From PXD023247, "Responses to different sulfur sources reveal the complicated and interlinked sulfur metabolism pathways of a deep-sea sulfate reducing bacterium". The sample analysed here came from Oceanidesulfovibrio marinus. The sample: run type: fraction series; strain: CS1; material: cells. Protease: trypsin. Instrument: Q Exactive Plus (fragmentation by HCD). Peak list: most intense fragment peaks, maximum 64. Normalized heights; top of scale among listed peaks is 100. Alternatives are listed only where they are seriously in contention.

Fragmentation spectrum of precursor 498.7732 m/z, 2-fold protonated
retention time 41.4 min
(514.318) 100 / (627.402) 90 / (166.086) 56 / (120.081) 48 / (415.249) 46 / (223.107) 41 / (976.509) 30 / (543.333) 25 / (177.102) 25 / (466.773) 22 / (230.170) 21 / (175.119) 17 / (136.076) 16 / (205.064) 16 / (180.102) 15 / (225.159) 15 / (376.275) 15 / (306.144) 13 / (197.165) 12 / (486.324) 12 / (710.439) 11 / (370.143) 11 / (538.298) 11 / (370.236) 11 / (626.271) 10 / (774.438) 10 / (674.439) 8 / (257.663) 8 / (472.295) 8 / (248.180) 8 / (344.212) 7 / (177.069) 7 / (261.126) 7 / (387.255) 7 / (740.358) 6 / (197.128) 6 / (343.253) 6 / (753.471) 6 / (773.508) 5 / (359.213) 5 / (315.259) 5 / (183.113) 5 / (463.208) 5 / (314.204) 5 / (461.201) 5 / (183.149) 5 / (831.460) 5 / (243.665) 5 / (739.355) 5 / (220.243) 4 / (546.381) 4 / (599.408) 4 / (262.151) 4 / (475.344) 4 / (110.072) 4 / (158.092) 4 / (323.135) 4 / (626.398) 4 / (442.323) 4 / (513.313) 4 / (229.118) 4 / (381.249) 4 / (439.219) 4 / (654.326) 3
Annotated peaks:
166.09	y1 +F
223.11	y2 +G
370.14	y3 +M[+15.9949]
344.21	b1 +[+229.1629]-N
415.25	b2 +A
514.32	b3 +V
627.40	b4 +L
774.44	b5 +M[+15.9949]
831.46	b6 +G
306.14	y3-CH4SO
710.44	b5-CH4SO
387.26	a2
486.32	a3
599.41	a4
466.77	prec-CH4SO^2+
177.07	int. M[+15.9949]G-CO
205.06	int. M[+15.9949]G
261.13	int. LM[+15.9949]
120.08	imm F
230.17	intact tag
Match: [+229.1629]-NAVLM[+15.9949]GF [99%]
Mods: a TMT 6/10/11-plex tag on the N-terminus and oxidation on M5
Calculated monoisotopic mass: 995.5313 Da
Error: +0.6 ppm
Bonds covered: 6 of 6
Source protein: Alpha/beta hydrolase (E8L03_09060, A0ABX6NHH8)
Species: Oceanidesulfovibrio marinus
Neutral mass: 995.532 Da
Termini: one end was not made by the enzyme
Stretches of unproven order: none